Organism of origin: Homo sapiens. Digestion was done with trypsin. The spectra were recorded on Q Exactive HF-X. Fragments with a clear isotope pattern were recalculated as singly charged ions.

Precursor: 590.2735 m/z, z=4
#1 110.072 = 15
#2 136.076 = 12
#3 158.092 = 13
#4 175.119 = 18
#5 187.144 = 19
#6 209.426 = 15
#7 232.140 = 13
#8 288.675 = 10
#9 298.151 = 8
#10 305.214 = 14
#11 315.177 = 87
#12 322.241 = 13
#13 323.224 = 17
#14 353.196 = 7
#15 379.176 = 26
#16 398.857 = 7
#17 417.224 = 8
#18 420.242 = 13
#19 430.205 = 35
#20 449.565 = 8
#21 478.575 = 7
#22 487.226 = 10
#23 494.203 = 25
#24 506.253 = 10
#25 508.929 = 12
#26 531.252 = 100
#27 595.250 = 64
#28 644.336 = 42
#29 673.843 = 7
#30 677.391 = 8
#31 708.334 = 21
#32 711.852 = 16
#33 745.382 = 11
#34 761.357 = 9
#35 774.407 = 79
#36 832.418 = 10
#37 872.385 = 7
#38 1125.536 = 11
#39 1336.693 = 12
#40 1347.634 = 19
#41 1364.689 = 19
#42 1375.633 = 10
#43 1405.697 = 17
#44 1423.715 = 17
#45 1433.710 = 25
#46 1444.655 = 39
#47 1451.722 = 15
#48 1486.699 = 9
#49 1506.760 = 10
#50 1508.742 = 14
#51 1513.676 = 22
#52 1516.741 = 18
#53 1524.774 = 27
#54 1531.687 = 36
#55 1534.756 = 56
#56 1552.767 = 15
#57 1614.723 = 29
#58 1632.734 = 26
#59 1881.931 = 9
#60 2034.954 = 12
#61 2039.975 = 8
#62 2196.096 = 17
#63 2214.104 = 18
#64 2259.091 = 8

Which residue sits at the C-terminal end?
R (arginine).

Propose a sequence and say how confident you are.
[TMTpro]-DRES[Phospho]PRSYSSTLTDM[Oxidation]GR
Chance of being right: 0.98

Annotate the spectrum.
136.076 → immonium Y
158.092 → y1-NH3
175.119 → y1
232.140 → y2
288.675 → b2^2+
305.214 → cleaved tag
315.177 → y3-CH4SO
353.196 → b3^2+
379.176 → y3
420.242 → b1
430.205 → y4-CH4SO
494.203 → y4
531.252 → y5-CH4SO
595.250 → y5
644.336 → y6-CH4SO
677.391 → a3
708.334 → y6
745.382 → y7-CH4SO
774.407 → b4-H3PO4
832.418 → y8-CH4SO
872.385 → b4
1125.536 → b6
1347.634 → a8
1364.689 → b9-H3PO4
1375.633 → b8
1444.655 → b9-H2O
1451.722 → b10-H3PO4
1486.699 → y13
1531.687 → b10-H2O
1552.767 → b11-H3PO4
1632.734 → b11-H2O
1881.931 → b14-H3PO4

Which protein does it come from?
Sorbin and SH3 domain-containing protein 2 (SORBS2, O94875), residues 835 to 851.